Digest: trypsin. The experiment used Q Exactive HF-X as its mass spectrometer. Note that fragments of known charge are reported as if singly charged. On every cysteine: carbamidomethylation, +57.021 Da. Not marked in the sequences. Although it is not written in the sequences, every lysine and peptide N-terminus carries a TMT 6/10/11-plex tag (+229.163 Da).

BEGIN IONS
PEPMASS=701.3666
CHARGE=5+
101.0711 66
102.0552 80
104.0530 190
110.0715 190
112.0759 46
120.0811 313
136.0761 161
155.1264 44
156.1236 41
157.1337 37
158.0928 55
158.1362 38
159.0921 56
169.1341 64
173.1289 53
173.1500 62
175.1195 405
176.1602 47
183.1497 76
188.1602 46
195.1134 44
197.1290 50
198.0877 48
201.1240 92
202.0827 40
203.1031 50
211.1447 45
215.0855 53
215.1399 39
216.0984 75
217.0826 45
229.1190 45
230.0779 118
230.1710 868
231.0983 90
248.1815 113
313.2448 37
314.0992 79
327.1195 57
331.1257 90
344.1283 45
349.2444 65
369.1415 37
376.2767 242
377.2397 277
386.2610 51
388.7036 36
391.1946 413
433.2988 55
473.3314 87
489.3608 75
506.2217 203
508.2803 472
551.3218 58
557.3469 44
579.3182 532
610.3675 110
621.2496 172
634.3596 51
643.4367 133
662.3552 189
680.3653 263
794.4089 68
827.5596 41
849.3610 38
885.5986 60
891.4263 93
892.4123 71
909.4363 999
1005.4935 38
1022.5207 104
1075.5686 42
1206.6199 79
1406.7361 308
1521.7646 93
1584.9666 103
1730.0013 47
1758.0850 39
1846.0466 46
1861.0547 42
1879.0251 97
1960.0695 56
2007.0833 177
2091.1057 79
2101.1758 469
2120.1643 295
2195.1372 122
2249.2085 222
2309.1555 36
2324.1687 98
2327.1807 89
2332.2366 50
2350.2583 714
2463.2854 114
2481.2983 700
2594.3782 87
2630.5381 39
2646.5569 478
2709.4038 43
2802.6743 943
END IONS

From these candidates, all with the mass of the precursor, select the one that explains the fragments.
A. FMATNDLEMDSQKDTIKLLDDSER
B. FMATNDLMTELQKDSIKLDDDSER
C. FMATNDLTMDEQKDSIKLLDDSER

B, peptide FMATNDLMTELQKDSIKLDDDSER. Matching the b and y ions to the spectrum gives 14 for A, 23 for B and 15 for C.

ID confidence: 99%
Identified fragments: Imm-Q at 101.0711 | Imm-E at 102.0552 | Imm-M at 104.0530 | Imm-F at 120.0811 | y1-NH3 at 158.0928 | SI-CO internal at 173.1289 | y1 at 175.1195 | TN-H2O internal at 198.0877 | SI internal at 201.1240 | ND-CO internal at 202.0827 | TE-CO internal at 203.1031 | TN internal at 216.0984 | SE internal at 217.0826 | DL internal at 229.1190 | ND internal at 230.0779 | tag ion at 230.1710 | TE internal at 231.0983 | TND internal at 331.1257 | a1 at 349.2444 | b1 at 377.2397 | y3 at 391.1946 | y4 at 506.2217 | b2 at 508.2803 | a3 at 551.3218 | b3 at 579.3182 | y5 at 621.2496 | b4-H2O at 662.3552 | b4 at 680.3653 | b5 at 794.4089 | y7 at 849.3610 | b6-H2O at 891.4263 | b6-NH3 at 892.4123 | b6 at 909.4363 | b7-NH3 at 1005.4935 | b7 at 1022.5207 | y8 at 1206.6199 | y10 at 1406.7361 | y11 at 1521.7646 | y12 at 1879.0251 | y13 at 2007.0833 | y14 at 2120.1643 | y15 at 2249.2085 | y16-H2O at 2332.2366 | y16 at 2350.2583 | y17-H2O at 2463.2854 | y17 at 2481.2983 | y18 at 2594.3782 | y19 at 2709.4038